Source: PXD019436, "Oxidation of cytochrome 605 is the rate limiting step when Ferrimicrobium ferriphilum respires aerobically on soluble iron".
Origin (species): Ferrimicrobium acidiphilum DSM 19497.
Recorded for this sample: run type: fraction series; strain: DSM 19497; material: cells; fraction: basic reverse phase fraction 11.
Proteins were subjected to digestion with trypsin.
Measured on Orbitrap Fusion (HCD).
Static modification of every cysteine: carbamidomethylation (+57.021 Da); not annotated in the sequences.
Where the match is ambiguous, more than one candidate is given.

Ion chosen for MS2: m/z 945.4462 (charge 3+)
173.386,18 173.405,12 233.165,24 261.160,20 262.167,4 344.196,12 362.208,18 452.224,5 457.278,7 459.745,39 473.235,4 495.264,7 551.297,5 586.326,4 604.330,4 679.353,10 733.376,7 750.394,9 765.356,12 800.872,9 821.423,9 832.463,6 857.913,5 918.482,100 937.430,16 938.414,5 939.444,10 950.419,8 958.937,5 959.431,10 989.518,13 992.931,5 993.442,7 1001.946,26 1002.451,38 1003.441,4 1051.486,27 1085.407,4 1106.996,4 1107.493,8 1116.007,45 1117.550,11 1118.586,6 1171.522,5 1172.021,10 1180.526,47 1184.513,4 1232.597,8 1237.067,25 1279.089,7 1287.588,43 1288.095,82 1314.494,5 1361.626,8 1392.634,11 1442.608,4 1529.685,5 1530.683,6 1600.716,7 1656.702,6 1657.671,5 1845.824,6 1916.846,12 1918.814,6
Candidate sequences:
- LFTLEEVECIAHCDQAPAAQVNYR (secure, 99%)
Modified residues: only the fixed ones | Calculated mass: 2833.3163 Da | Precursor error: +0.1 ppm | Bond coverage: 18 of 23 | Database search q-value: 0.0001 | Taxon: Ferrimicrobium acidiphilum | Residues the ladder does not order: L1-F2, C9-I10, D14-Q15, N22-R24
Explained peaks: 452.224 (y(3)), 551.297 (y(4)), 679.353 (y(5)), 750.394 (y(6)), 821.423 (y(7)), 918.482 (y(8)), 459.745 (y(8) 2+), 989.518 (y(9)), 495.264 (y(9) 2+), 1232.597 (y(11)), 1392.634 (y(12)), 1529.685 (y(13)), 765.356 (y(13) 2+), 1600.716 (y(14)), 800.872 (y(14) 2+), 937.430 (y(16) 2+), 1001.946 (y(17) 2+), 1051.486 (y(18) 2+), 1116.007 (y(19) 2+), 1180.526 (y(20) 2+), 1237.067 (y(21) 2+), 1287.588 (y(22) 2+), 261.160 (b(2)), 362.208 (b(3)), 604.330 (b(5)), 733.376 (b(6)), 1845.824 (b(15)), 1916.846 (b(16)), 958.937 (b(16) 2+), 992.931 (y(17)-H2O 2+), 993.442 (y(17)-NH3 2+), 1106.996 (y(19)-H2O 2+), 1107.493 (y(19)-NH3 2+), 1171.522 (y(20)-H2O 2+), 1172.021 (y(20)-NH3 2+), 1279.089 (y(22)-NH3 2+), 344.196 (b(3)-H2O), 457.278 (b(4)-H2O), 586.326 (b(5)-H2O), 950.419 (b(16)-NH3 2+), 233.165 (a(2)), 939.444 (prec-H2O 3+), 959.431 (b(16) 2+ isotope), 1002.451 (y(17) 2+ isotope), 1288.095 (y(22) 2+ isotope), 1530.683 (y(13) isotope)